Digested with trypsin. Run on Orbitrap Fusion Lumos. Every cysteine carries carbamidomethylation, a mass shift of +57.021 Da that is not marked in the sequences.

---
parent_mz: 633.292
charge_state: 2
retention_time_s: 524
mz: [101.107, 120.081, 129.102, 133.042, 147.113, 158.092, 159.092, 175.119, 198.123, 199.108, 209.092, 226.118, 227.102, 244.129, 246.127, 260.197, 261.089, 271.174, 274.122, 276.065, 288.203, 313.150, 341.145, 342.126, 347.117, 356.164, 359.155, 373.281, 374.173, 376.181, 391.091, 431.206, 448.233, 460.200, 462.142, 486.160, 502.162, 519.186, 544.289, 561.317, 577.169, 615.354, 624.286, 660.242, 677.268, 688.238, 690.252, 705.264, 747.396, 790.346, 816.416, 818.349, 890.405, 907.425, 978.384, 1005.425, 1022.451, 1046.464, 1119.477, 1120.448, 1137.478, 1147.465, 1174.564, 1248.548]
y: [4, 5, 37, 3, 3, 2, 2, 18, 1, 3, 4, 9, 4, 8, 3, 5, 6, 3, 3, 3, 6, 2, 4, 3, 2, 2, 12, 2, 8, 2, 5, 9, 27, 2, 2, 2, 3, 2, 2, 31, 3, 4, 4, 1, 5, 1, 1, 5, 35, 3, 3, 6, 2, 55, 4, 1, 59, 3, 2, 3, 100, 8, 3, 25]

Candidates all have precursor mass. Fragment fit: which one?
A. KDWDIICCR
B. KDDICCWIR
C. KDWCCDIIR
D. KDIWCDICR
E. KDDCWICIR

Candidate E. Matched b and y ions stand at 4 for A, 8 for B, 6 for C, 6 for D and 14 for E.

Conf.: firm
Marked peaks: 175.119 -> y1 | 288.203 -> y2 | 448.233 -> y3 | 561.317 -> y4 | 747.396 -> y5 | 907.425 -> y6 | 1022.451 -> y7 | 1137.478 -> y8 | 244.129 -> b2 | 359.155 -> b3 | 519.186 -> b4 | 705.264 -> b5 | 818.349 -> b6 | 978.384 -> b7 | 158.092 -> y1-NH3 | 271.174 -> y2-NH3 | 431.206 -> y3-NH3 | 544.289 -> y4-NH3 | 890.405 -> y6-NH3 | 1005.425 -> y7-NH3 | 1119.477 -> y8-H2O | 1120.448 -> y8-NH3 | 226.118 -> b2-H2O | 227.102 -> b2-NH3 | 341.145 -> b3-H2O | 342.126 -> b3-NH3 | 502.162 -> b4-NH3 | 688.238 -> b5-NH3 | 101.107 -> a1 | 677.268 -> a5 | 624.286 -> p-H2O++ | 246.127 -> internal-IC-CO | 274.122 -> internal-IC | 276.065 -> internal-DC | 347.117 -> internal-CW | 391.091 -> internal-DDC | 460.200 -> internal-CWI | 462.142 -> internal-DCW | 577.169 -> internal-DDCW | 133.042 -> imm C(cam) | 159.092 -> imm W